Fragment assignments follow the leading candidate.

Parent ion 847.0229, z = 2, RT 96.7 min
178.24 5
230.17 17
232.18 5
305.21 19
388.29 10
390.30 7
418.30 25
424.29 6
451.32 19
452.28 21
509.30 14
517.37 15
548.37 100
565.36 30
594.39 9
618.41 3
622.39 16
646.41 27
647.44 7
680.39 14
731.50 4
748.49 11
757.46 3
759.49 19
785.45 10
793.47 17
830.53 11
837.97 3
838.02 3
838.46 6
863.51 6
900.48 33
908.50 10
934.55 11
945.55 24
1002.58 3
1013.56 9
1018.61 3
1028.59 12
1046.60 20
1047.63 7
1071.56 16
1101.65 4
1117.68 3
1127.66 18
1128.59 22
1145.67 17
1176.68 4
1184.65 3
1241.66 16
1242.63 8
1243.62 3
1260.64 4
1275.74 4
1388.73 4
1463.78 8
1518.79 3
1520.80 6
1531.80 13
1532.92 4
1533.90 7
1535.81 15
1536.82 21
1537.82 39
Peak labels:
305.21: tag ion
390.30: a1
418.30: b1
451.32: y1
517.37: b2
548.37: y2
618.41: a3
646.41: b3
647.44: y3
731.50: a4
748.49: y4
759.49: b4
830.53: b5
838.02: parent-H2O²⁺
863.51: y5
934.55: y6
945.55: b6
1018.61: a7
1028.59: b7-H2O
1046.60: b7
1047.63: y7
1117.68: a8
1127.66: b8-H2O
1145.67: b8
1176.68: y8
1275.74: y9
Possible peptides:
- [+304.2071]-LVEIADTVPK[+304.2071], firm, 99%
Elemental formula: C65[13C]14H135N13[15N]4O22 | Calculated monoisotopic mass: 1692.0319 Da | Error: -0.4 ppm | Explained intensity: 47% | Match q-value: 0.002 | Observed mass: 1692.031 Da | Order not shown by the fragments: none

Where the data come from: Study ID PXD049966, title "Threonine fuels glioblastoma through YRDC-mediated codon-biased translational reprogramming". Origin (species): Homo sapiens. Conditions of this sample: strain: GSC456; material: glioblastoma stem cells; health: glioblastoma; fraction: 04. For digestion, trypsin was used. For these measurements the instrument was Orbitrap Fusion Lumos and fragmentation was done by HCD.